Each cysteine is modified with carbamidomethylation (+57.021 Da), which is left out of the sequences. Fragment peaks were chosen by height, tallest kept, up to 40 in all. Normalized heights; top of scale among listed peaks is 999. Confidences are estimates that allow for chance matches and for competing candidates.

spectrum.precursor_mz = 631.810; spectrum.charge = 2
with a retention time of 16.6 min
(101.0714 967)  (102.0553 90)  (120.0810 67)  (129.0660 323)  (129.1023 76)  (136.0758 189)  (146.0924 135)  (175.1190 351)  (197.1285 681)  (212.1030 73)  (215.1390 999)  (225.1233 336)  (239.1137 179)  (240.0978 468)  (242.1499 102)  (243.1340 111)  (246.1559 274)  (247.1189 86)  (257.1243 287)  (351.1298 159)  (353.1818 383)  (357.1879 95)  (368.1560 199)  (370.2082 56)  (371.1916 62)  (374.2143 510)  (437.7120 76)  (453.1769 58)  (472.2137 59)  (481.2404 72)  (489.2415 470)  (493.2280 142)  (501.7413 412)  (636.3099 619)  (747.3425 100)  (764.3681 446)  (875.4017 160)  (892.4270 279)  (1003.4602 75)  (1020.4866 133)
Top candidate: EIQQQFDQAR
Estimated confidence: secure
Modified residues: none
Molecular formula: C53H83N17O19
Matched intensity: 73%
Source protein: Iron-regulated protein (VSAL_I1786, B6EN60)
Taxon: Aliivibrio salmonicida
Precursor neutral mass: 1261.605 Da
Order not shown by the fragments: E1-I2
Assigned peaks:
a2	215.1390
immonium Q	101.0714
y5	636.3099
y3	374.2143
y4	489.2415
y6	764.3681
y8-H2O(2+)	501.7413
b3-H2O	353.1818
y1	175.1190
b2-H2O	225.1233
internal-QQ	257.1243
y7	892.4270
y2	246.1559
y7-NH3	875.4017
y8	1020.4866
b2	243.1340
internal-IQ	242.1499
y6-NH3	747.3425
y3-NH3	357.1879
a1	102.0553
y7-H2O(2+)	437.7120
y8-NH3	1003.4602
b4-H2O	481.2404
immonium F	120.0810
b3	371.1916
y4-NH3	472.2137
internal-IQQ	370.2082

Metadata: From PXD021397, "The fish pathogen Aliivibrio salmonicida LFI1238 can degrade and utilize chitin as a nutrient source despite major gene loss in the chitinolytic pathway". Sample source (organism): Aliivibrio salmonicida LFI1238. Sample conditions: strain: LFI1238; medium: minimal medium with 1% beta-chitin as sole carbon source; time: mid-exponential phase. Digestion: trypsin. MS/MS on Q Exactive, fragmentation by HCD.